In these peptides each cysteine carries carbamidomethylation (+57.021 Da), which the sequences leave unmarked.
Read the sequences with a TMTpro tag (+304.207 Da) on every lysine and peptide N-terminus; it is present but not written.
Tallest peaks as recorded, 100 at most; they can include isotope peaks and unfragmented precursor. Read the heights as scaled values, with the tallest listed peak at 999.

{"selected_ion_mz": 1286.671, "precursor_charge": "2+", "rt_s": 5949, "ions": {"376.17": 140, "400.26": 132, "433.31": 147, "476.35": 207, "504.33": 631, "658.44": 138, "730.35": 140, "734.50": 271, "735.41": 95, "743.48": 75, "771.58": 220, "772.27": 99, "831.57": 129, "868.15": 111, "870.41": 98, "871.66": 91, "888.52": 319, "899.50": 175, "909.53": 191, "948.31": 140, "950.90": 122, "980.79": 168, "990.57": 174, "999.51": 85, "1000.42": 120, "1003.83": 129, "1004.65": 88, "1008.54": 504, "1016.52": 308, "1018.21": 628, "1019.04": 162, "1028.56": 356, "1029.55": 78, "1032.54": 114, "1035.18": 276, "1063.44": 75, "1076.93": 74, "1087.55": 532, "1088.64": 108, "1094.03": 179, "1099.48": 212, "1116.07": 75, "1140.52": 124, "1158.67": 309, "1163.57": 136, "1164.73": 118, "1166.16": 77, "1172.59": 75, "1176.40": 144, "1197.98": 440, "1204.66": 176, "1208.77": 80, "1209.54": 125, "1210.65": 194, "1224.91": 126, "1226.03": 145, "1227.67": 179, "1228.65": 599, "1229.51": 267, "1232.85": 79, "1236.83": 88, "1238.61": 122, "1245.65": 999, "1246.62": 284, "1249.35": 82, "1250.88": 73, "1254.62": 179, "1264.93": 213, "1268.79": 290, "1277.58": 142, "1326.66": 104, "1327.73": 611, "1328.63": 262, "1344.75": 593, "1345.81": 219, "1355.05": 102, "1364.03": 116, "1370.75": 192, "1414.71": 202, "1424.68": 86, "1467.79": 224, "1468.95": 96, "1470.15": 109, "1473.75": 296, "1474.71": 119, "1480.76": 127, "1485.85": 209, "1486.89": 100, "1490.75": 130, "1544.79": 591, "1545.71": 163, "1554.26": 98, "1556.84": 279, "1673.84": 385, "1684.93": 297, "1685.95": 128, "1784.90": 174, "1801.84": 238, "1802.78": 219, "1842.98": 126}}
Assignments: y4 at 400.26, y8 at 730.35, y9 at 831.57, y10 at 888.52, y11 at 1016.52, y12 at 1087.55, y13 at 1158.67, y14 at 1245.65, y15 at 1344.75, y16 at 1473.75, y17 at 1544.79, y18 at 1673.84, y19 at 1801.84, y22²⁺ at 1035.18, b1 at 376.17, b2 at 433.31, b3 at 504.33, b5 at 658.44, b6 at 771.58, b7 at 899.50, b8 at 1028.56, b10 at 1228.65, b11 at 1327.73, b12 at 1414.71, b13 at 1485.85, b14 at 1556.84, b15 at 1684.93, b17 at 1842.98, y11-NH3 at 999.51, y14-H2O at 1227.67, y15-H2O at 1326.66, y19-NH3 at 1784.90, b10-H2O at 1210.65, b13-H2O at 1467.79, a3 at 476.35, a6 at 743.48, parent-H2O²⁺ at 1277.58, b8+i at 1029.55, y12+i at 1088.64, b10+i at 1229.51, y14+i at 1246.62, b11+i at 1328.63, y15+i at 1345.81, b13-H2O+i at 1468.95, y16+i at 1474.71, b13+i at 1486.89, y17+i at 1545.71, b15+i at 1685.95, y19+i at 1802.78
Ranking:
1. AGAPGIQEAEVSAAQGTTGTAPGAR: 0.99
Chemical formula: C101[13C]7H179N31[15N]2O39
Theoretical neutral mass: 2571.3213 Da
Matched intensity: 62%
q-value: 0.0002
Protein match: Coiled-coil domain-containing protein 8 (CCDC8, Q9H0W5)
Location: 446-470
Organism: Homo sapiens
Precursor neutral mass: 2571.327 Da

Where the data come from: The sample originates from Homo sapiens. The sample: strain: HEK293A; material: cells; extract: streptavidin pulldown of biotinylated proteins; multiplexed conditions: Galphaq(Q209L)-TurboID, Galphaq(wild type)-TurboID, TurboID-CaaX control. Cleavage enzyme: trypsin. Instrument: Orbitrap Fusion, CID. Fragment m/z values are accurate only to about 0.5.